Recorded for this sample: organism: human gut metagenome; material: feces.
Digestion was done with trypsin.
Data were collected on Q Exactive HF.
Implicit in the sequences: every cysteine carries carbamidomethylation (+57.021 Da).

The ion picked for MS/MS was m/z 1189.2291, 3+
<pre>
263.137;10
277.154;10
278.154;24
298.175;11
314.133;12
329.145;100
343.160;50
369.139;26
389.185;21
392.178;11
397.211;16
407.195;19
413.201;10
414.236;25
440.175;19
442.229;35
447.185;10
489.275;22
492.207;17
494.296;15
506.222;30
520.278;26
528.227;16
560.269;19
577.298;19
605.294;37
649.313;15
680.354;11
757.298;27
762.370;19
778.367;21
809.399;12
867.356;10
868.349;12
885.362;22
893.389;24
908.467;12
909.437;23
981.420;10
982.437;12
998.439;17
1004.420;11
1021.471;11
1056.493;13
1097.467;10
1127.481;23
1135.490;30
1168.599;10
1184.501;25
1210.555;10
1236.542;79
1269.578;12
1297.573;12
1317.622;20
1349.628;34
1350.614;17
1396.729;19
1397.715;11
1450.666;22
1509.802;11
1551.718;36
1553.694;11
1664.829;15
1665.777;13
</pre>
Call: VNDLYPTDVDNDQLEGLLTTITNQDEEIEMK [99%]
PTMs: none
Elemental formula: C151H241N37O60S
Monoisotopic mass: 3564.6665 Da
Error: -0.3 ppm
Matched intensity: 58%
Bonds covered: 15 of 30
Neutral mass: 3564.665 Da
Order taken from the database: V1-D3, P6-L17, N23-Q24, M30-K31
Explained peaks:
internal LY 277.154
y2 278.154
internal PTD 314.133
b3 329.145
internal NDL 343.160
y3-H2O 389.185
internal DLY 392.178
y3 407.195
internal PTDV 413.201
a4 414.236
b4 442.229
internal NDLY 506.222
y4 520.278
internal PTDVD 528.227
a5 577.298
b5 605.294
y5 649.313
y6 778.367
y7 893.389
y16-NH3++ 909.437
y8-NH3 1004.420
y9 1135.490
y10 1236.542
y11 1349.628
y12 1450.666
y13 1551.718
y14 1664.829